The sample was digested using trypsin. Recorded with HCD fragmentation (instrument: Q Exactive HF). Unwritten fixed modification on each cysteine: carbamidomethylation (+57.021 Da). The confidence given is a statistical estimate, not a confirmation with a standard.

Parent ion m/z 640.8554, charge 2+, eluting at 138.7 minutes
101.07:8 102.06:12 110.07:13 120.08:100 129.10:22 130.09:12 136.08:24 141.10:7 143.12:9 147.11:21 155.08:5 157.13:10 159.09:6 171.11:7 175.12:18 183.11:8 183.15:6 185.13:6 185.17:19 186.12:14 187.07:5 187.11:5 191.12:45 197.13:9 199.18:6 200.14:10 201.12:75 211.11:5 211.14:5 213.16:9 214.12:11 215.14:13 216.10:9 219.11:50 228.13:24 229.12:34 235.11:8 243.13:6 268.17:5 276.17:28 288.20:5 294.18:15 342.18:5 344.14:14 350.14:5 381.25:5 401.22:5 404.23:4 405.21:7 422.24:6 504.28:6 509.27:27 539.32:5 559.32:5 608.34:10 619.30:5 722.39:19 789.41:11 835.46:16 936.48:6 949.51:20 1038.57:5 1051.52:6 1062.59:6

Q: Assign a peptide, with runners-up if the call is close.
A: FAINLNVSQFK, 0.99

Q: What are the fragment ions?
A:
* 101.07 = immonium Q
* 120.08 = immonium F
* 129.10 = y1-H2O
* 130.09 = y1-NH3
* 147.11 = y1
* 191.12 = a2
* 219.11 = b2
* 294.18 = y2
* 342.18 = internal-NLN
* 404.23 = y3-H2O
* 405.21 = y3-NH3
* 422.24 = y3
* 509.27 = y4
* 559.32 = b5
* 608.34 = y5
* 722.39 = y6
* 835.46 = y7
* 949.51 = y8
* 1062.59 = y9

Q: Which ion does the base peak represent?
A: m/z 120.08, ion immonium F, the immonium ion of phenylalanine.

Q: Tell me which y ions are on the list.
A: y1, y2, y3, y4, y5, y6, y7, y8 and y9.